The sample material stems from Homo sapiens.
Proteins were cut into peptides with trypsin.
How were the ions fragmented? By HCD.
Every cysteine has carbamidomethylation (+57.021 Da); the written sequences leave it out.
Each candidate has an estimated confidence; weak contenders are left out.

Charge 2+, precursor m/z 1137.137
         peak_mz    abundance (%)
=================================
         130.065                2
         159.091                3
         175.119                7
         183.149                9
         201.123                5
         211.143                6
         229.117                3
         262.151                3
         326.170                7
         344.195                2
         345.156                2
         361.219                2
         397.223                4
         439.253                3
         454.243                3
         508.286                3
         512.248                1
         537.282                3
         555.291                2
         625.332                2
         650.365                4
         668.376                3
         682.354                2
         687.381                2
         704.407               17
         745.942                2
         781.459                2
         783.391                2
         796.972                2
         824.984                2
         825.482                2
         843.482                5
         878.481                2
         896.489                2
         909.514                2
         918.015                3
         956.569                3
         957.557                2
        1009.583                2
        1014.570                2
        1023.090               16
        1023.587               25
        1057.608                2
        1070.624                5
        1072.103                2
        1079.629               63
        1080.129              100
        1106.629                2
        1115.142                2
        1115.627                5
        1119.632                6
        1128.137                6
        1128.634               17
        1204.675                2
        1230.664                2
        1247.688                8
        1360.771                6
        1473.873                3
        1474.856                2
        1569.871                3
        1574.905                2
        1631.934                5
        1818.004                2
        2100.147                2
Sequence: DIPIWGTLIQYIRPVFVSR
Estimated probability: 99%
Formula: C109H169N27O26; Calculated mass: 2272.2732 Da; Bond coverage: 14 of 18; Species: Homo sapiens; Measured neutral mass: 2272.259 Da
Identified fragments: 1080.13 [y18 2+ isotope]; 1079.63 [y18 2+]; 1023.59 [y17 2+ isotope]; 704.41 [y6]; 1128.63 [precursor-NH3 2+]; 1023.09 [y17 2+]; 183.15 [IP-CO internal]; 1247.69 [y10-NH3]; 175.12 [y1]; 326.17 [b3]; 211.14 [IP internal]; 1360.77 [y11-NH3]; 1128.14 [precursor-H2O 2+]; 201.12 [a2]; 1631.93 [y14-NH3]; 1070.62 [y18-H2O 2+]; 843.48 [y7-NH3]; 397.22 [PIW internal]; 918.02 [y15 2+]; 956.57 [y8-NH3]; 668.38 [PIWGTL internal]; 229.12 [b2]; 1569.87 [b13]; 508.29 [y4]; 454.24 [PIWG internal]; 439.25 [b4]; 159.09 [immonium W]; 262.15 [y2]; 1473.87 [y12-NH3]; 909.51 [y15-NH3 2+]; 1014.57 [y17-NH3 2+]; 825.48 [y14 2+ isotope]; 1818.00 [y15-NH3]; 344.20 [y3-NH3]; 687.38 [y6-NH3]; 878.48 [b8-H2O]; 824.98 [y14 2+]; 783.39 [b7]; 1574.91 [y13-NH3]; 555.29 [PIWGT internal]; 896.49 [b8]; 345.16 [WGT internal]; 625.33 [b5]; 745.94 [y12 2+]; 1009.58 [b9]; 682.35 [b6]; 361.22 [y3]